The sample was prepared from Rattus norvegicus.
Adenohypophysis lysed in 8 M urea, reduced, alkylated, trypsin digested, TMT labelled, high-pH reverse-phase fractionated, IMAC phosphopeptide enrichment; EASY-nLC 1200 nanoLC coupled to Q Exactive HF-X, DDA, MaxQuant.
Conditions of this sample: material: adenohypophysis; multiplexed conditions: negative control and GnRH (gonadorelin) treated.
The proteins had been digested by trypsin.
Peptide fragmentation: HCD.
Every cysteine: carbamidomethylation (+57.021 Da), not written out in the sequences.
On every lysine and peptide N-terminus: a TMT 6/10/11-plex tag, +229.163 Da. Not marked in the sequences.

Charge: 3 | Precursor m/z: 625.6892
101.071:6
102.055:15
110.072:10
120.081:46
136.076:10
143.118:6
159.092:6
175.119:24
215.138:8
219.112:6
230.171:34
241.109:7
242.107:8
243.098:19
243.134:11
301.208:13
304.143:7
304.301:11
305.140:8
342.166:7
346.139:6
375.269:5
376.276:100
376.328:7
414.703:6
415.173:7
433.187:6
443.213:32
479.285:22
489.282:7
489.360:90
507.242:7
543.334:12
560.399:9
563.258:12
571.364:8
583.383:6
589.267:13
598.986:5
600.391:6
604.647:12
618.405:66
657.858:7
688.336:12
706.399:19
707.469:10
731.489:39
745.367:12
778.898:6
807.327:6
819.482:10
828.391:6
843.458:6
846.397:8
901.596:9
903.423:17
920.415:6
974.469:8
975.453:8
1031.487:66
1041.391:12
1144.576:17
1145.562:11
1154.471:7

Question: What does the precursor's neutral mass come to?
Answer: Take the m/z, subtract 1.00728, multiply what remains by 3, and you get 1874.046 Da.

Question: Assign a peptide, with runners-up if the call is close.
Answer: EDDVGTGAGLLEIK
Confidence: 99%
Lower-ranked matches: none close

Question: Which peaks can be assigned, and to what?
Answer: 102.055 -> immonium E, 215.138 -> internal-LE-CO, 230.171 -> cleaved tag, 243.134 -> internal-LE, 376.276 -> y1, 489.360 -> y2, 589.267 -> b3, 600.391 -> y3-H2O, 618.405 -> y3, 688.336 -> b4, 731.489 -> y4, 828.391 -> b6-H2O, 901.596 -> y6, 903.423 -> b7, 974.469 -> b8, 1031.487 -> b9, 1144.576 -> b10